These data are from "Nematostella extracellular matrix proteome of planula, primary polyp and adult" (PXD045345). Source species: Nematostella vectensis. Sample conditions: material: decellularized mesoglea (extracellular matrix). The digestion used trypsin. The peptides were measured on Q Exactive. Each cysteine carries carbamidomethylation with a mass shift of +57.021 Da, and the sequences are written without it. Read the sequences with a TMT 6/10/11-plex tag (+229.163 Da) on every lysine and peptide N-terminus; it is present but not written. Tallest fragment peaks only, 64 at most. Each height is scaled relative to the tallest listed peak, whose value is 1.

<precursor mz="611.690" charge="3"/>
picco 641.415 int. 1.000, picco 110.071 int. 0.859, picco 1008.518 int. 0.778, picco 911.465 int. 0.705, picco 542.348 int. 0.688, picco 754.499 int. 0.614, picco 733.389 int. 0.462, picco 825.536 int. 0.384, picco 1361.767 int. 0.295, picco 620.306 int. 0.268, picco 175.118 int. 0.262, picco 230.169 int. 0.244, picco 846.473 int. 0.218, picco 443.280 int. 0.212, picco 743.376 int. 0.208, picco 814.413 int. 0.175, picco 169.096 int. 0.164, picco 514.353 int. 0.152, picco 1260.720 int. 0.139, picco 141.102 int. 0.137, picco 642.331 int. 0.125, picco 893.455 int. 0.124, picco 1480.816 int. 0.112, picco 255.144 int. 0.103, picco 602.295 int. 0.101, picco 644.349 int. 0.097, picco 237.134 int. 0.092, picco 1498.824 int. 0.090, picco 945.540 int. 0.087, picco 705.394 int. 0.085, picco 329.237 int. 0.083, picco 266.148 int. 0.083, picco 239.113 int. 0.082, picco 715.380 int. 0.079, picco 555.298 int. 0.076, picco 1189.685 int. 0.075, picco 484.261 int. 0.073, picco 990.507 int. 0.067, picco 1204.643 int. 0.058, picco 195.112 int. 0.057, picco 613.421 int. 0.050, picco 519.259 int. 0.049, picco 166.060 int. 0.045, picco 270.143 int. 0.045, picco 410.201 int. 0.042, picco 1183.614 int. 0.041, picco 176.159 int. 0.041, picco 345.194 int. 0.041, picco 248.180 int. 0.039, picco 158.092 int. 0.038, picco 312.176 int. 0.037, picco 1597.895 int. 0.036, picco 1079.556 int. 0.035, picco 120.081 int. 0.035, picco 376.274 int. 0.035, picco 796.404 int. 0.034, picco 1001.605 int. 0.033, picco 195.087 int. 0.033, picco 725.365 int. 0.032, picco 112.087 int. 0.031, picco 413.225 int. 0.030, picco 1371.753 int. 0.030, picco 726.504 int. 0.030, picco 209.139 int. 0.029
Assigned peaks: y(1) (175.118) | y(2) (312.176) | y(3) (413.225) | y(4) (484.261) | y(5) (555.298) | y(6) (642.331) | y(7) (743.376) | y(8) (814.413) | y(9) (911.465) | y(10) (1008.518) | y(11) (1079.556) | b(1) (329.237) | b(2) (443.280) | b(3) (542.348) | b(4) (641.415) | b(5) (754.499) | b(6) (825.536) | y(1)-NH3 (158.092) | y(7)-H2O (725.365) | y(8)-H2O (796.404) | y(9)-H2O (893.455) | y(10)-H2O (990.507) | a(3) (514.353) | a(4) (613.421) | a(5) (726.504) | internal AP-CO (141.102) | internal AP (169.096) | internal PP (195.112) | internal TH (239.113) | internal APP (266.148) | internal PAT (270.143) | imm(H) (110.071) | imm(R-NH3) (112.087) | tag ion (230.169)
ID: VNVVLAPPATSAATHR, almost certain
Mods: only the fixed ones | Matched intensity: 73% | Cleavages seen: 15 of 15 | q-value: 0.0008 | Protein match: Alpha-mannosidase (NEMVEDRAFT_v1g244860, A7SFA1) | Position in protein: 821-836 | Species: Nematostella vectensis | Measured neutral mass: 1832.048 Da | Stretches of unproven order: none